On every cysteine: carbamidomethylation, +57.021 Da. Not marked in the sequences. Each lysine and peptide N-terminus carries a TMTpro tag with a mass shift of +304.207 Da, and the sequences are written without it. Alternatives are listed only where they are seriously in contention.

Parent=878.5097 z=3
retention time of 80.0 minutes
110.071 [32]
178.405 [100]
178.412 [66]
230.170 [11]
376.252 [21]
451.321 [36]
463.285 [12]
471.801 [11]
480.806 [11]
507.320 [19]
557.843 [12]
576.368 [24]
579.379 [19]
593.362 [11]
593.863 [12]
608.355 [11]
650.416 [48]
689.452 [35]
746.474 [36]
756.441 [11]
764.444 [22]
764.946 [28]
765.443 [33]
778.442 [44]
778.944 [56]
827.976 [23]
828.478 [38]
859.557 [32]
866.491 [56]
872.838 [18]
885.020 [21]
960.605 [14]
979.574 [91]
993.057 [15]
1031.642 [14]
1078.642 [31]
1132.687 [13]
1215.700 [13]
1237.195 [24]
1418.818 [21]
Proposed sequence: ASLIGLTATATNHVLTDAQK, 99%
Chemical formula: C103[13C]14H199N27[15N]4O36 | Precursor error: +1.0 ppm | Intensity explained: 67% | Bond coverage: 17 of 19 | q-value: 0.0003 | Protein's organism: Homo sapiens | Peptide ends: one end was not made by the enzyme
Explained peaks: {"110.071": "immonium H", "376.252": "b1", "451.321": "y1", "463.285": "b2", "576.368": "b3", "579.379": "y2", "608.355": "y8^2", "650.416": "y3", "689.452": "b4", "746.474": "b5", "765.443": "y4", "778.442": "b13^2", "778.944": "b13^2+i", "827.976": "b14^2", "828.478": "b14^2+i", "859.557": "b6", "866.491": "y5", "872.838": "precursor-NH3^3", "960.605": "b7", "979.574": "y6", "1031.642": "b8", "1078.642": "y7", "1132.687": "b9", "1215.700": "y8", "1418.818": "b12"}

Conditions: Sampled organism(s): Homo sapiens. Sample details: strain: HCT116; material: cell lysate; extract: soluble fraction after 48-58 °C heat gradient; multiplexed treatments: water control, O-acetyl-ADP-ribose, ADP-ribose, nicotinamide, NAD, AMP (1 mM each). Proteolysis: trypsin. Spectra were acquired by HCD fragmentation; the instrument was Orbitrap Fusion Lumos.